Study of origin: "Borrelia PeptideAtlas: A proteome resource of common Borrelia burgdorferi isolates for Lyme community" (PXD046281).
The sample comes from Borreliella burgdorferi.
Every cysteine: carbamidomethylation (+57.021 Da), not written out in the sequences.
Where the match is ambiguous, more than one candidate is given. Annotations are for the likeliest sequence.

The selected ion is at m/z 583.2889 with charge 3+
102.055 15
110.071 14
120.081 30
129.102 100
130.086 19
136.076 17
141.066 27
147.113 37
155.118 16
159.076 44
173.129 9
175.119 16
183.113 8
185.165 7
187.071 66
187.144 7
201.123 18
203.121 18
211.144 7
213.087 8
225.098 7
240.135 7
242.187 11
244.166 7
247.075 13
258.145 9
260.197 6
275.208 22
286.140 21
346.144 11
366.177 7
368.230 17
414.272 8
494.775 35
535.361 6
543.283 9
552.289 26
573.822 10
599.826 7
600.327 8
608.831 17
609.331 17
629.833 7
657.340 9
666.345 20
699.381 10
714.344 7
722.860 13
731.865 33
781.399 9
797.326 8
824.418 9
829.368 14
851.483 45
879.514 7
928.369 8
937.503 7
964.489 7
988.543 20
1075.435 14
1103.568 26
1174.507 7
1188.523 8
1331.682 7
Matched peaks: {"147.113": "y1", "275.208": "y2", "535.361": "y4", "851.483": "y7", "988.543": "y8", "494.775": "y8²⁺", "1103.568": "y9", "552.289": "y9²⁺", "608.831": "y10²⁺", "1331.682": "y11", "666.345": "y11²⁺", "731.865": "y12²⁺", "781.399": "y13²⁺", "187.071": "b2", "286.140": "b3", "129.102": "y1-H2O", "130.086": "y1-NH3", "657.340": "y11-H2O²⁺", "722.860": "y12-H2O²⁺", "159.076": "a2", "258.145": "a3", "242.187": "int. LK", "247.075": "int. MD", "346.144": "int. VMD", "366.177": "int. LN(deam)H", "102.055": "E immonium", "110.071": "H immonium", "120.081": "F immonium", "609.331": "y10²⁺ M+1"}
Best hit: GEVMDLN(deam)HGQMFLKK
Match probability: 99%
Modified residues: deamidation on N7
Theoretical neutral mass: 1746.8433 Da
Error: +0.9 ppm
Explained intensity: 66%
Bond coverage: 10 of 14